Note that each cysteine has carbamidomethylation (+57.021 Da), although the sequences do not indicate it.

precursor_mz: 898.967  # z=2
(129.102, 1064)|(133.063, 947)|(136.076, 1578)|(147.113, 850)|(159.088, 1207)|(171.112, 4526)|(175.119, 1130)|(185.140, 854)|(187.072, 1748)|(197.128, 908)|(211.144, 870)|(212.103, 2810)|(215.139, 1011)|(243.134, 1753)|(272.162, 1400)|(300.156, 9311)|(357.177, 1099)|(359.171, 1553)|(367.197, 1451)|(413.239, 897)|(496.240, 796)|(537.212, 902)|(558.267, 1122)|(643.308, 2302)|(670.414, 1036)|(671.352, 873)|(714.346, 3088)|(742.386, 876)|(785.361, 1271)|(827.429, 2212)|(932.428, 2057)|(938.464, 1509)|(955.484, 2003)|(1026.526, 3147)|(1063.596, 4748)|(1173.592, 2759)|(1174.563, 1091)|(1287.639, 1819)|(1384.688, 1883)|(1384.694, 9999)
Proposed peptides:
1) IGELPNFAQLAFEGYK, 99%
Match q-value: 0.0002 | Source protein: RNA helicase (LOC112278990, A0A2K1L0X0) | Position in protein: 449-464 | Order taken from the database: I1-G2, G14-Y15
Assigned peaks: 129.102 -> y1-H2O; 136.076 -> Imm-Y; 147.113 -> y1; 171.112 -> b2; 187.072 -> int. GE; 211.144 -> int. LP; 212.103 -> int. PN; 215.139 -> int. EL-CO; 243.134 -> int. EL; 272.162 -> a3; 300.156 -> b3; 359.171 -> int. PNF; 367.197 -> y3; 413.239 -> b4; 496.240 -> y4; 558.267 -> int. PNFAQ; 643.308 -> y5; 671.352 -> int. PNFAQL; 714.346 -> y6; 827.429 -> y7; 938.464 -> y8-NH3; 955.484 -> y8; 1026.526 -> y9; 1173.592 -> y10; 1287.639 -> y11; 1384.688 -> y12

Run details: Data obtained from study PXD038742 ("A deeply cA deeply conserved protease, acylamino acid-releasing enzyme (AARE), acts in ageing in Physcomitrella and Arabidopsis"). Experimental condition: organism: Physcomitrella patens. Cleavage enzyme: trypsin. Acquisition instrument: Q Exactive.